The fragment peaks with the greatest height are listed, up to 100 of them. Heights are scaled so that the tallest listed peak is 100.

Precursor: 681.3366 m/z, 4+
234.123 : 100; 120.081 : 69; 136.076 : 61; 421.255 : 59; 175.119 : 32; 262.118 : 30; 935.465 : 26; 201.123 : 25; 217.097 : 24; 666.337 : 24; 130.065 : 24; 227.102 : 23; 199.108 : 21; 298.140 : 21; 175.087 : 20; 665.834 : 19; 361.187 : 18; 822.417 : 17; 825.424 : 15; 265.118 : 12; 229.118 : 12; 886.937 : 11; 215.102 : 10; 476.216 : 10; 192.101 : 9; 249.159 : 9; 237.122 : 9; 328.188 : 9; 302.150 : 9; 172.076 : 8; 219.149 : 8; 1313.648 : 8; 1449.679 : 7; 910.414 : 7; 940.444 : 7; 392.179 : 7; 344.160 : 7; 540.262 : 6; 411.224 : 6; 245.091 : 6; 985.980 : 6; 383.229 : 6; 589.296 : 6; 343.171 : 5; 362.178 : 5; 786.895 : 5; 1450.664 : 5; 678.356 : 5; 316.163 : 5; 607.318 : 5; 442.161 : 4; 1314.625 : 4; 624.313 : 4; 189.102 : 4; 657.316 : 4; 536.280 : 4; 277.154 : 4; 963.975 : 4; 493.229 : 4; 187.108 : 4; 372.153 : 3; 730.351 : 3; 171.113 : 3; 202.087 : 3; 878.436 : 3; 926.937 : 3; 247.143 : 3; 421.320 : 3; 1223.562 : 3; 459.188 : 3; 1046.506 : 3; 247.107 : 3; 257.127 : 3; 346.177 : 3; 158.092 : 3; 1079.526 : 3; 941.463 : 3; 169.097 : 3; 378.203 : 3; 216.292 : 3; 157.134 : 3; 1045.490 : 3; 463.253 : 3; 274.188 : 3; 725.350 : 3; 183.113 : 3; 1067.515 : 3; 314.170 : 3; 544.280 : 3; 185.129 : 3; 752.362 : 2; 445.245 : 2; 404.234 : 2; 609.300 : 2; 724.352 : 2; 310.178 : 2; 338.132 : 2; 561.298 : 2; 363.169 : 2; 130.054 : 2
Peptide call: NFVDLYTPEALEPHRDFAADFVR
Confidence in the match: confident, 99%
Mods: none
Chemical formula: C125H180N32O37
Calculated monoisotopic mass: 2721.3187 Da
Precursor error: -0.5 ppm
Bonds covered: 19 of 22
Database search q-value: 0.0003
Protein: Ice nucleation protein (PROFUN_00189, A0A2P6P0Y4)
Protein positions: 685-707
Protein's organism: Planoprotostelium fungivorum
Residues the ladder does not order: N1-F2, P13-R15
Marked peaks: [(234.123, "a2"), (120.081, "imm(F)"), (136.076, "imm(Y)"), (421.255, "y3"), (175.119, "y1"), (262.118, "b2"), (935.465, "y16^2"), (201.123, "DL-28 internal"), (666.337, "y11^2+i"), (227.102, "PE internal"), (199.108, "TP internal"), (298.140, "PEA internal"), (665.834, "y11^2"), (361.187, "b3"), (822.417, "y14^2"), (825.424, "y7"), (265.118, "YT internal"), (229.118, "DL internal"), (886.937, "y15^2"), (215.102, "VD internal"), (476.216, "b4"), (249.159, "LY-28 internal"), (237.122, "YT-28 internal"), (328.188, "VDL internal"), (219.149, "FV-28 internal"), (1313.648, "y11-17"), (940.444, "y8"), (392.179, "DLY internal"), (344.160, "b3-17"), (540.262, "y9-17^2"), (411.224, "PEAL internal"), (245.091, "b2-17"), (985.980, "y17^2"), (589.296, "b5"), (786.895, "y13^2"), (678.356, "y6"), (607.318, "y5"), (657.316, "y11-17^2"), (536.280, "y4"), (277.154, "LY internal"), (493.229, "DLYT internal"), (187.108, "VD-28 internal"), (730.351, "y12^2"), (171.113, "TP-28 internal"), (247.143, "FV internal"), (459.188, "b4-17"), (247.107, "YT-18 internal"), (158.092, "y1-17"), (378.203, "LYT internal"), (157.134, "AL-28 internal"), (274.188, "y2"), (1067.515, "y18^2"), (314.170, "EAL internal"), (185.129, "AL internal"), (752.362, "b6"), (724.352, "PHRDFA internal"), (561.298, "a5")]

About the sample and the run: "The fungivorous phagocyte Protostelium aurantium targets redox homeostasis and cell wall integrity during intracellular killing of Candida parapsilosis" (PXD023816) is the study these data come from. Organisms in this study: Lodderomyces parapsilosis and Planoprotostelium fungivorum. Recorded for this sample: material: amoeba trophozoite cytoplasmic granules; medium: 2 mM phosphate buffer with Candida parapsilosis as food; extract: 2% acetic acid extract of membrane pellet, 10 kDa concentrated. Protease: trypsin. The peptides were measured on Q Exactive HF.